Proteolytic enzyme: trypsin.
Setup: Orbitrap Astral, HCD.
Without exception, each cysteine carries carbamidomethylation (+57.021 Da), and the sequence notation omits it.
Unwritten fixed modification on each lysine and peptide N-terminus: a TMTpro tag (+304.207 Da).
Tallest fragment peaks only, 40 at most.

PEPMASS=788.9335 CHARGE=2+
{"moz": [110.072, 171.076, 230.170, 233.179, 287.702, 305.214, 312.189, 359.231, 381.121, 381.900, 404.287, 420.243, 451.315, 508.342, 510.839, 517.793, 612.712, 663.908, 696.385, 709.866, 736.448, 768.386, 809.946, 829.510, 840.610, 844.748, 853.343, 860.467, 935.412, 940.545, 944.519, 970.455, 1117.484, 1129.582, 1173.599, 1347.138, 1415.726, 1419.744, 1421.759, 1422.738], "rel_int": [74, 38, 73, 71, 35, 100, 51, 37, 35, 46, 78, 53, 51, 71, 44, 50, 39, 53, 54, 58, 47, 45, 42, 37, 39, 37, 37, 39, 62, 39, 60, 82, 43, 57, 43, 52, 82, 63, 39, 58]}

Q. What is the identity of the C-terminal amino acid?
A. Lysine, i.e. K.

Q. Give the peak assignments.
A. y1 +K 451.315 | y2 +G 508.342 | y4 +EV 736.448 | y8 1173.599 | b1 +V 404.287 | b6 970.455 | cleaved tag 305.214

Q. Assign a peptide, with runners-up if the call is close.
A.
1. VCGYGEVGK (prob. 98%)